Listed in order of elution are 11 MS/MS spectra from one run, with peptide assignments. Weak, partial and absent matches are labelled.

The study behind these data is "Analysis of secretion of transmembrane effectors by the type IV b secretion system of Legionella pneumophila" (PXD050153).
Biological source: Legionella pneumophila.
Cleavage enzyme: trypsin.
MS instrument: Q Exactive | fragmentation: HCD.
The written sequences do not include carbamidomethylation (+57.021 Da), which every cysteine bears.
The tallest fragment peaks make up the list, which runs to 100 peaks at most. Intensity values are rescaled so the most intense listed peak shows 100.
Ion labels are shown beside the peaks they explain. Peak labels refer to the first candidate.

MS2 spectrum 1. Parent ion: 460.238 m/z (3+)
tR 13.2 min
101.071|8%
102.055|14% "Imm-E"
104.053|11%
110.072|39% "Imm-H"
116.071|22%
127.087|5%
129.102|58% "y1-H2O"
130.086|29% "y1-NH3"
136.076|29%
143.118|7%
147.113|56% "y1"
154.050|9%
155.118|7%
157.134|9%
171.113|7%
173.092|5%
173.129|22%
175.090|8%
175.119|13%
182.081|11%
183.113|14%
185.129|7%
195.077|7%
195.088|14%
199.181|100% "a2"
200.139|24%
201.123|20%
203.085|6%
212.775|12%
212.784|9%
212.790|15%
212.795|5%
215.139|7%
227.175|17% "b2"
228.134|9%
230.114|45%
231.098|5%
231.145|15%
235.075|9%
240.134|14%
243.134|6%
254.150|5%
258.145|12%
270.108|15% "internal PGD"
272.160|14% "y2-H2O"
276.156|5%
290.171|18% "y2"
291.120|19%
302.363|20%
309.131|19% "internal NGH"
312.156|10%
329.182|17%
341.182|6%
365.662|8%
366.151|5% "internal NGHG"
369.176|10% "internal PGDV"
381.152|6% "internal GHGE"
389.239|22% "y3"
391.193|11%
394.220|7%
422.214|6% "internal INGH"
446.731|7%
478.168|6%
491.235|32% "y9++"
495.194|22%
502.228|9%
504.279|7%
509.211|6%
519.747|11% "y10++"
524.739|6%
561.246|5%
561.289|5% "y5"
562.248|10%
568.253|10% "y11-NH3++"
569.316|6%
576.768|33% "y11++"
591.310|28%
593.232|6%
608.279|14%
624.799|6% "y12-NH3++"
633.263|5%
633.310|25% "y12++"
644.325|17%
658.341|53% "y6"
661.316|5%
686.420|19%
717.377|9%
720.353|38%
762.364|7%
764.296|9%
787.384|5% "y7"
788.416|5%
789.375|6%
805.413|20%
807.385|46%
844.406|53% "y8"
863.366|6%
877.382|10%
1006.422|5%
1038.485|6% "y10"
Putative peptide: IINGHGEPGDVE(+14.02)K
Confidence: very likely, 90%
Also possible: nothing close
Calculated mass: 1377.6888 Da; Cleavages seen: 11 of 12; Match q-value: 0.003; Order taken from the database: G9-D10

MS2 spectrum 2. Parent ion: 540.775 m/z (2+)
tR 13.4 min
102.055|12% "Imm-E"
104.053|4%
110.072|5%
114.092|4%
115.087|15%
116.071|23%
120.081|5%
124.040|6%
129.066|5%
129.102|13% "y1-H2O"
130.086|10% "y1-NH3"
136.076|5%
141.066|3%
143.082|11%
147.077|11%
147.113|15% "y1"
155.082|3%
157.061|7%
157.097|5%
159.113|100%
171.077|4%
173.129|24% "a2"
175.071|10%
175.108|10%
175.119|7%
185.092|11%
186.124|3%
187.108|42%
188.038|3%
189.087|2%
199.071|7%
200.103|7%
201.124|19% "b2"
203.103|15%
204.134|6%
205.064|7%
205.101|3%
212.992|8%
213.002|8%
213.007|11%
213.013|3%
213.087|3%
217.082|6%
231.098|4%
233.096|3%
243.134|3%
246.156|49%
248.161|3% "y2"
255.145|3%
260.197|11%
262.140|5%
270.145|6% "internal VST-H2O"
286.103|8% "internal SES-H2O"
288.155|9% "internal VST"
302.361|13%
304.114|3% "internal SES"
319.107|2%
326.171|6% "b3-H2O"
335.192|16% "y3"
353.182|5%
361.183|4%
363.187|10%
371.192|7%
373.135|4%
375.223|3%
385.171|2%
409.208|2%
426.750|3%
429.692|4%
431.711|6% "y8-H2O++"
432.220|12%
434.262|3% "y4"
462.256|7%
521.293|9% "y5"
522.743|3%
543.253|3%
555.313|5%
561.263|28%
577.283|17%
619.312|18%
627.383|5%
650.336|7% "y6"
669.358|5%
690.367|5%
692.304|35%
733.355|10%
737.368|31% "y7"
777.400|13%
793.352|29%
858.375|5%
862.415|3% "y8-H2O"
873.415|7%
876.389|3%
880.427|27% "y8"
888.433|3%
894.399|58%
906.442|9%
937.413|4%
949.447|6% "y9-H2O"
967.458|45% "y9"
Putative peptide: ISE(+14.02)SESVSTK
Confidence: very likely, 90%
Also possible: nothing close
Calculated mass: 1079.5346 Da; Cleavages seen: 9 of 9; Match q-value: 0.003; From protein: Dihydrolipoyllysine-residue succinyltransferase component of 2-oxoglutarate dehydrogenase complex (sucB, A0A378K3C7); Taxon: Legionella pneumophila; Order taken from the database: none

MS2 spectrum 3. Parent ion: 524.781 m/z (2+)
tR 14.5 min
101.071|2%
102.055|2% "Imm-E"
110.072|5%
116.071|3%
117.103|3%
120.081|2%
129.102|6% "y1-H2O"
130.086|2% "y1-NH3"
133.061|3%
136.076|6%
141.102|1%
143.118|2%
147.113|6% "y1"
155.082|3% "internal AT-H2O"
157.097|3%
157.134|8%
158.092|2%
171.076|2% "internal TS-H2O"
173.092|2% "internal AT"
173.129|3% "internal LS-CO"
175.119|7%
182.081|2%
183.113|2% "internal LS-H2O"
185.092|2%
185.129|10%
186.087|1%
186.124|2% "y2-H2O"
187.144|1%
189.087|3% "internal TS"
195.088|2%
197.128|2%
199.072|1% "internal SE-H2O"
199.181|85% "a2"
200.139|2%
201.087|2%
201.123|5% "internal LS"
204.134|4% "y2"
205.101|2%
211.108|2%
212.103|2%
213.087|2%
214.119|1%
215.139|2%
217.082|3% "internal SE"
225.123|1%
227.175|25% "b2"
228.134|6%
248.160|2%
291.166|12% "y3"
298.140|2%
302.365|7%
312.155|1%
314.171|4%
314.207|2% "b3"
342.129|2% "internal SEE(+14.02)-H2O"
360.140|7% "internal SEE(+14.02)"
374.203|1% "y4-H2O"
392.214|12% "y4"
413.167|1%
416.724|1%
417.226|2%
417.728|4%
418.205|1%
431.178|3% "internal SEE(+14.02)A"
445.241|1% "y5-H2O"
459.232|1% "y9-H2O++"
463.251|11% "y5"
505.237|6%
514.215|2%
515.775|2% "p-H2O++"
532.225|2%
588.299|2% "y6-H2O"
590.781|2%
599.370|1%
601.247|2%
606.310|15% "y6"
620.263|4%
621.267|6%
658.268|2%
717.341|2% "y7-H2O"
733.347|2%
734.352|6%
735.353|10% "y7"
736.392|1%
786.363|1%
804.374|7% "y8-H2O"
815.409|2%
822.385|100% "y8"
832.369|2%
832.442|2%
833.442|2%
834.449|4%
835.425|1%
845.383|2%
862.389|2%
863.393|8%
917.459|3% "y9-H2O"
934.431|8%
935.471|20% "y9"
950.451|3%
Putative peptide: ILSEE(+14.02)ATSGK
Confidence: very likely, 90%
Also possible: nothing close
Calculated mass: 1047.5448 Da; Cleavages seen: 9 of 9; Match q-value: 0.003; Order taken from the database: none

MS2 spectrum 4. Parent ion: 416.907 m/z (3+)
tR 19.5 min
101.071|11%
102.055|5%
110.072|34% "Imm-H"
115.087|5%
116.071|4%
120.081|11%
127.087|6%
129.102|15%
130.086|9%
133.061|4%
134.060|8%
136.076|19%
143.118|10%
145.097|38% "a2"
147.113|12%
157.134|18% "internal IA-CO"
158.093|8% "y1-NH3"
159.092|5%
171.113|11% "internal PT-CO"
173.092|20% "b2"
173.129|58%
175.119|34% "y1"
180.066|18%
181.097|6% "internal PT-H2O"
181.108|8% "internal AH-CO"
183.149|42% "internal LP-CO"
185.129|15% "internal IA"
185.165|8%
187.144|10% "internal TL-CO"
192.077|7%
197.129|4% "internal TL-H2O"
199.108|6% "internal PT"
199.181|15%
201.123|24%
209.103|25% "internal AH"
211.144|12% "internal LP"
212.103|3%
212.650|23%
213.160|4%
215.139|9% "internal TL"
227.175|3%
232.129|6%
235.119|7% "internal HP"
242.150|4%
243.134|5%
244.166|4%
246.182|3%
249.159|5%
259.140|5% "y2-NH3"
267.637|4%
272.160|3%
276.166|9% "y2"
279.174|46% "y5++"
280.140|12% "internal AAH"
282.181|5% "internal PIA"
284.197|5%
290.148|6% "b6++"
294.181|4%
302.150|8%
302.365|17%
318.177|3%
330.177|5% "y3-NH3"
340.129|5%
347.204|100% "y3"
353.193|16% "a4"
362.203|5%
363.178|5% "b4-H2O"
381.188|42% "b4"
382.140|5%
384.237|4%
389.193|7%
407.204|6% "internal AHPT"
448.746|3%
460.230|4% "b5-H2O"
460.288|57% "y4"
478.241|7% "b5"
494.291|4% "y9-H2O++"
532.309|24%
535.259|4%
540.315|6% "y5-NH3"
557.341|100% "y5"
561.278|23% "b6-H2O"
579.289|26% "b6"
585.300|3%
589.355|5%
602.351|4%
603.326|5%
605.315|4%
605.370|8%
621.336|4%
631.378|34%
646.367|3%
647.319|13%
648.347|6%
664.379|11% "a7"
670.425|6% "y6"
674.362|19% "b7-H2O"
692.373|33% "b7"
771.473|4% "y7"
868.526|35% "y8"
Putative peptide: TAAHPTLPIATR
Confidence: near certain, 99%
Also possible: nothing close
Calculated mass: 1247.6986 Da; Cleavages seen: 9 of 11; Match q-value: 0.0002; Order taken from the database: T1-A2, A3-H4

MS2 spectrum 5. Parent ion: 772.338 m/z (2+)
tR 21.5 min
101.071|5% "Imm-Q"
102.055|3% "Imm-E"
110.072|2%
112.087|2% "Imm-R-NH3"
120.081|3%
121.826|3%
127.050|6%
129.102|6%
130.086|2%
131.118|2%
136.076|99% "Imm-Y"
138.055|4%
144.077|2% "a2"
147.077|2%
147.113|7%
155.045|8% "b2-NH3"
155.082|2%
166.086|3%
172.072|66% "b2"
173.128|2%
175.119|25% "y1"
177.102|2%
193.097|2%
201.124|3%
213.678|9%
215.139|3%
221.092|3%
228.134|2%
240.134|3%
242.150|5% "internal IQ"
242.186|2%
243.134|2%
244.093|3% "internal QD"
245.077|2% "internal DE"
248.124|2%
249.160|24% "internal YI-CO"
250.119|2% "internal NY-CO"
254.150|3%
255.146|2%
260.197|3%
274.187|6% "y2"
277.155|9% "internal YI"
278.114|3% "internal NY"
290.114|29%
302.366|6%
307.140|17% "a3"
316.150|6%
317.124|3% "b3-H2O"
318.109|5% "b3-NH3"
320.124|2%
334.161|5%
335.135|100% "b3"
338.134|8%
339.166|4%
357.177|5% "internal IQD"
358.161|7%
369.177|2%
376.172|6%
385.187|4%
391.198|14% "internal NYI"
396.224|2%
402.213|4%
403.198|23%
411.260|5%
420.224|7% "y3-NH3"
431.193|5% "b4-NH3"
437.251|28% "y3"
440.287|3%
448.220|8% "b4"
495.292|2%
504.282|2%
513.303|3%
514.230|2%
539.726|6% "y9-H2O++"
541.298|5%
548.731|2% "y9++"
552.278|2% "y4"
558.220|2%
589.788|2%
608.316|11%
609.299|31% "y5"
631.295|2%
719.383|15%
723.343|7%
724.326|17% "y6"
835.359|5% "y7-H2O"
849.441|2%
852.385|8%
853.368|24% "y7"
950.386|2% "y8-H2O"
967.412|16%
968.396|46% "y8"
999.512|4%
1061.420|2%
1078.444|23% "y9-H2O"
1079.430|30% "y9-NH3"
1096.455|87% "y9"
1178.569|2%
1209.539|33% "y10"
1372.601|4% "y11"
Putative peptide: GNYIQDEDGN(+0.98)YVR
Confidence: near certain, 99%
Also possible: nothing close
Calculated mass: 1542.6587 Da; Cleavages seen: 11 of 12; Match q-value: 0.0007; Order taken from the database: G1-N2

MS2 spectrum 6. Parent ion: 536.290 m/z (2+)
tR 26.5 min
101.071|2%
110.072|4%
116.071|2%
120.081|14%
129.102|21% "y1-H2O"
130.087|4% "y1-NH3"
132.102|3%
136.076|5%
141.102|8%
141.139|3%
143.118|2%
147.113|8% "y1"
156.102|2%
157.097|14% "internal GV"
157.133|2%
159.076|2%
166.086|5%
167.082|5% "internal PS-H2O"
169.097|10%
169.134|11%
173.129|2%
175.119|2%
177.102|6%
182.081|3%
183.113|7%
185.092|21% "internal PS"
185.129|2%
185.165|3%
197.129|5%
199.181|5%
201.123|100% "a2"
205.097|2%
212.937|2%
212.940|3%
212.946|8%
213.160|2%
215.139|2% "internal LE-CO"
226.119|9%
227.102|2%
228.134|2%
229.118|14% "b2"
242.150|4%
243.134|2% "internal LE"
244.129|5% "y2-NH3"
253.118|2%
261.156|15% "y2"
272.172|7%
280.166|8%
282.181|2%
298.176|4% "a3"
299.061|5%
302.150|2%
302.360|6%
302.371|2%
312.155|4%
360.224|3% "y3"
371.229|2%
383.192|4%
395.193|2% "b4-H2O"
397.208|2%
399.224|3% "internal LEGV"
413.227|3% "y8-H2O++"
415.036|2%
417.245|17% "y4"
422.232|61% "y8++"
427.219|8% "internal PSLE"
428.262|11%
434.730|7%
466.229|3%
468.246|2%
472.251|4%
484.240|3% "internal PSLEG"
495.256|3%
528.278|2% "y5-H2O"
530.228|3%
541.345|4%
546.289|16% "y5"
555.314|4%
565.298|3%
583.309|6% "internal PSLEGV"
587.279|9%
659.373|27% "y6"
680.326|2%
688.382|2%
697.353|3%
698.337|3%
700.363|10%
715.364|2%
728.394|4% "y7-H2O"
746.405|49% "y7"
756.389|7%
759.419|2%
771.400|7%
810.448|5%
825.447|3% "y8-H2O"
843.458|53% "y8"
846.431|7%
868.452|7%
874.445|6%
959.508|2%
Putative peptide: DLPSLEGVNK
Confidence: near certain, 99%
Also possible: nothing close
Calculated mass: 1070.5608 Da; Cleavages seen: 8 of 9; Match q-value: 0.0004; From protein: ATP-dependent Clp protease ATP-binding subunit ClpX (clpX, Q5ZUE0); Taxon: Legionella pneumophila; Order taken from the database: D1-L2

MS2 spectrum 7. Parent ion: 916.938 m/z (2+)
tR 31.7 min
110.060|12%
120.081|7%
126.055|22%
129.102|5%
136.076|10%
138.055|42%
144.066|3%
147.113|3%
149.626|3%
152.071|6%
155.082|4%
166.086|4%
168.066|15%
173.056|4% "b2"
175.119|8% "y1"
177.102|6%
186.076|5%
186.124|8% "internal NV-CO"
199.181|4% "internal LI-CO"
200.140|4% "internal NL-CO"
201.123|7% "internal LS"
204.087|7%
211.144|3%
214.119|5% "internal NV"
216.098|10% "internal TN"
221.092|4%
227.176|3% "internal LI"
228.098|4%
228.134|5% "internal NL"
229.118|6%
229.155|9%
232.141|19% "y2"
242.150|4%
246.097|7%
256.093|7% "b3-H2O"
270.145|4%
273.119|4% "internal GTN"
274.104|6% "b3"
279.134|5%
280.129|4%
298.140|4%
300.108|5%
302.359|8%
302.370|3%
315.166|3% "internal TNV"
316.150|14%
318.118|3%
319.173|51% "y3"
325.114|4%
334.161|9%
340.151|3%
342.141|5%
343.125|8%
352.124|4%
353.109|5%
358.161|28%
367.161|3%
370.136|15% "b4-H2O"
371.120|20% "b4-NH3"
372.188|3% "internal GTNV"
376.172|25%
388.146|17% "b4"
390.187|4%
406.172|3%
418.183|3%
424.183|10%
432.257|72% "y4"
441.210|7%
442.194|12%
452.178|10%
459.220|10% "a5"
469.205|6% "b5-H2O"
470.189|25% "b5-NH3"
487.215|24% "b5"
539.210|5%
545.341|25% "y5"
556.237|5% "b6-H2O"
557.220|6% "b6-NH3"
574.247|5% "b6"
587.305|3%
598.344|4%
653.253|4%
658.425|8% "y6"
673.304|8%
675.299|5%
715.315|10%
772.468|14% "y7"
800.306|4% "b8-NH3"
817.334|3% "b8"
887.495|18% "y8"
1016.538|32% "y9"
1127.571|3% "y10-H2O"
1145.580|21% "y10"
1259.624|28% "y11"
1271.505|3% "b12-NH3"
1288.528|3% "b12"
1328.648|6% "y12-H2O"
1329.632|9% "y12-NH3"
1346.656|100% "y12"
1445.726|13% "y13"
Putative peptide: N(+0.98)GTNVSNEEDNLILSGR
Confidence: very likely, 95%
Also possible: nothing close
Calculated mass: 1831.8548 Da; Cleavages seen: 15 of 16; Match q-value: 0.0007; From protein: Protein HflK (hflK, A0A378K252); Taxon: Legionella pneumophila; Order taken from the database: N1-G2

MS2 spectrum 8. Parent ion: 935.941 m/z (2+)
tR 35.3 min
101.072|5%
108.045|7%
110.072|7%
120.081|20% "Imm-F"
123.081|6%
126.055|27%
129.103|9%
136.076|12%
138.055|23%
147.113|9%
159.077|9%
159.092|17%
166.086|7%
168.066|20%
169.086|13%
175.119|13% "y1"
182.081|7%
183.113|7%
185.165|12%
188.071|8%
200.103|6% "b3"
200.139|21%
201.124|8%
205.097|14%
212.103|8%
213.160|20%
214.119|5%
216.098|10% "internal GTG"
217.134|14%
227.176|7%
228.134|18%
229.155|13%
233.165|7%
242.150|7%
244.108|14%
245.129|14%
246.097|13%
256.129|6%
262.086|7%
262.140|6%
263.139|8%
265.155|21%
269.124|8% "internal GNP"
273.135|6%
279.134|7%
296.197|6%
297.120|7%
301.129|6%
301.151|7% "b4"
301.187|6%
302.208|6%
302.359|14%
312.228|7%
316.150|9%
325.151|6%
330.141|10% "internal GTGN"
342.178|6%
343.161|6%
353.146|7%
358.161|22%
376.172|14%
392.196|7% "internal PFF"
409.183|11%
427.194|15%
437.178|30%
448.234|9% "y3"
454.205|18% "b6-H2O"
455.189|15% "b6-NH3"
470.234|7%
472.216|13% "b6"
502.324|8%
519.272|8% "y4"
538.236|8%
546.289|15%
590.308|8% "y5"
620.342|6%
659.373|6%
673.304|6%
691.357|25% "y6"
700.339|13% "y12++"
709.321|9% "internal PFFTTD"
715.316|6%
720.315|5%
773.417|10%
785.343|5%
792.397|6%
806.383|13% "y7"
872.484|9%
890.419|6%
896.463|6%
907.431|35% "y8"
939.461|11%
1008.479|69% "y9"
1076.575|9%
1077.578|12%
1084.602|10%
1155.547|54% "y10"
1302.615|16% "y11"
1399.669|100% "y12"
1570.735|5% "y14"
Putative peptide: AAGTGNPFFTTDTAACLR
Confidence: near certain, 99%
Also possible: nothing close
Calculated mass: 1869.8679 Da; Cleavages seen: 13 of 17; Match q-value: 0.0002; From protein: Uridylate kinase (pyrH, Q5ZUT0); Taxon: Legionella pneumophila; Order taken from the database: A1-G3, G5-N6, C16-L17

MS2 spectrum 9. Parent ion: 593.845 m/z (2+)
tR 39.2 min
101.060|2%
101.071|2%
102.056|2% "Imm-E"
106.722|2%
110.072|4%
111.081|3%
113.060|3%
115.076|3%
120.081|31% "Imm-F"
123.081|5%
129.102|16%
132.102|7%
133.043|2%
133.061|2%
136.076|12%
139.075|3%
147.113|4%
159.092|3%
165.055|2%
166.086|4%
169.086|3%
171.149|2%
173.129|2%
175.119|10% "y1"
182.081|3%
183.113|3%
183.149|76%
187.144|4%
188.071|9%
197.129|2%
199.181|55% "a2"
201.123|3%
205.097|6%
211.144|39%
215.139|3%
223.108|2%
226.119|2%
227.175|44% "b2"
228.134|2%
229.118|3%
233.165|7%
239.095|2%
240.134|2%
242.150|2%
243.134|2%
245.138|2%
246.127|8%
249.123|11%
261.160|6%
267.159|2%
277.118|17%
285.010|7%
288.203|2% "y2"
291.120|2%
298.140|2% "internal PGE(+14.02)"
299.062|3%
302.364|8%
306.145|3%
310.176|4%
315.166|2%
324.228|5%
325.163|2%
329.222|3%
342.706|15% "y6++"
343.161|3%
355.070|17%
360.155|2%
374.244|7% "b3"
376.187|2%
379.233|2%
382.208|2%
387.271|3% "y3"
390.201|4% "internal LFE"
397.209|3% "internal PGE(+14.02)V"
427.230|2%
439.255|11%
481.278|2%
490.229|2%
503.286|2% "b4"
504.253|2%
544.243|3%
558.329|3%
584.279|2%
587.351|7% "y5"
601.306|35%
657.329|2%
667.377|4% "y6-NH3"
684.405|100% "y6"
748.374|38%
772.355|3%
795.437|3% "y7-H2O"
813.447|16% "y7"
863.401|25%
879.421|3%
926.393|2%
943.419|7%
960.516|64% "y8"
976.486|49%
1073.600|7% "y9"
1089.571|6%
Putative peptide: ILFEPGE(+14.02)VIR
Confidence: very likely, 90%
Also possible: nothing close
Calculated mass: 1185.6758 Da; Cleavages seen: 8 of 9; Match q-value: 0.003; From protein: Transcription termination/antitermination protein NusG (nusG, A0A2S6F5I9); Taxon: Legionella pneumophila; Order taken from the database: G6-E7

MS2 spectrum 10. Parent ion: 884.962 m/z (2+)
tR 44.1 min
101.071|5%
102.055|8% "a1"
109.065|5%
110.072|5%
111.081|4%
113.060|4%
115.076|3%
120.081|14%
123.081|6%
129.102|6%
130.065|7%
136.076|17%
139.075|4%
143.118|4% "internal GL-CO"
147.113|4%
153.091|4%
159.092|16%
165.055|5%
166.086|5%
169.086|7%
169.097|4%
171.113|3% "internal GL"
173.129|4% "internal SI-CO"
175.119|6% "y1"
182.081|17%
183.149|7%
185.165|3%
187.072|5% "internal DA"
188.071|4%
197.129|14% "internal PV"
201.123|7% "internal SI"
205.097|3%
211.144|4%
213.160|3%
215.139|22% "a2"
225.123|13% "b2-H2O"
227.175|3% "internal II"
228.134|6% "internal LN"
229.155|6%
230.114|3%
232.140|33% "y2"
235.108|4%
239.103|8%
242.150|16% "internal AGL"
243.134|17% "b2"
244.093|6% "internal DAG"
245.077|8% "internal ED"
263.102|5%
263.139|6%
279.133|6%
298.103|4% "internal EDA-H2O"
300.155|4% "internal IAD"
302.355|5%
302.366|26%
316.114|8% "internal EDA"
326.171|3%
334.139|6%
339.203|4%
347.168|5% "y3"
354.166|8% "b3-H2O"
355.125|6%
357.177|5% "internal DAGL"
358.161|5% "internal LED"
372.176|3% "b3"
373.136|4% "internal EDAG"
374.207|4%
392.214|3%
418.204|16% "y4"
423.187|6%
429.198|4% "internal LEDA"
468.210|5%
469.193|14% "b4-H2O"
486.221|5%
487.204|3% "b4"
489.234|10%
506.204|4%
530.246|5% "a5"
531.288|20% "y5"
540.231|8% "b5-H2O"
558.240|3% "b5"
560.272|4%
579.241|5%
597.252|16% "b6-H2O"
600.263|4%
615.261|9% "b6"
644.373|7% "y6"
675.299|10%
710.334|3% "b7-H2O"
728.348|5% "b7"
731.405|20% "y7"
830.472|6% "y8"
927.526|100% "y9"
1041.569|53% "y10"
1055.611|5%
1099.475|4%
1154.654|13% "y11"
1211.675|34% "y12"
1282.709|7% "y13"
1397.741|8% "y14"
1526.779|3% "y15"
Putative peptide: Q(+0.98)LEDAGLNPVSIIADGR
Confidence: near certain, 99%
Also possible: nothing close
Calculated mass: 1767.9003 Da; Cleavages seen: 15 of 16; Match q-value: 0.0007; Order taken from the database: Q1-L2

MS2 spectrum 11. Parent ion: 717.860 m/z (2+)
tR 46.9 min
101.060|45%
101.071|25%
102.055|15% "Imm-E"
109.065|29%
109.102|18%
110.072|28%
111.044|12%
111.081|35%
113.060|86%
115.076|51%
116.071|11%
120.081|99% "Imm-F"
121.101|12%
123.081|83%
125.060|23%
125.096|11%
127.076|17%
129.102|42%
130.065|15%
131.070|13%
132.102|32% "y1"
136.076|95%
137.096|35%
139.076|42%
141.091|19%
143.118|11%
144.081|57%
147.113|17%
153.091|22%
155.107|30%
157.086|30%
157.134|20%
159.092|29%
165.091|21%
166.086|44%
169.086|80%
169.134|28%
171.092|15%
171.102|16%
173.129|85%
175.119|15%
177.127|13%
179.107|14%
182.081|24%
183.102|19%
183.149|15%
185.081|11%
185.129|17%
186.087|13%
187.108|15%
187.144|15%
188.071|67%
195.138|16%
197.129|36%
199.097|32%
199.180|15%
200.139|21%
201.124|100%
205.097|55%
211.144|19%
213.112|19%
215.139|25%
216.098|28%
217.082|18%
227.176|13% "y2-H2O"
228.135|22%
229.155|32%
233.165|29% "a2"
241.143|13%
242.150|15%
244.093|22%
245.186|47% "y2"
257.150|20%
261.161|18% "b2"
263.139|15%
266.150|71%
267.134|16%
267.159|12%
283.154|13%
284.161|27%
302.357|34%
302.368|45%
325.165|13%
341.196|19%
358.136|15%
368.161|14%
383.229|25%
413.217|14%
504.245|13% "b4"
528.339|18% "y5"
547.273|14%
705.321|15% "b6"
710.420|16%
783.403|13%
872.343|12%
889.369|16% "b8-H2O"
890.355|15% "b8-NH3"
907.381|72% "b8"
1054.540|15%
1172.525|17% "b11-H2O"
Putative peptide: FLNENSSDPVSLL
Confidence: toss-up, 45%
Also possible: FINENSSDPVSLL - toss-up, 45%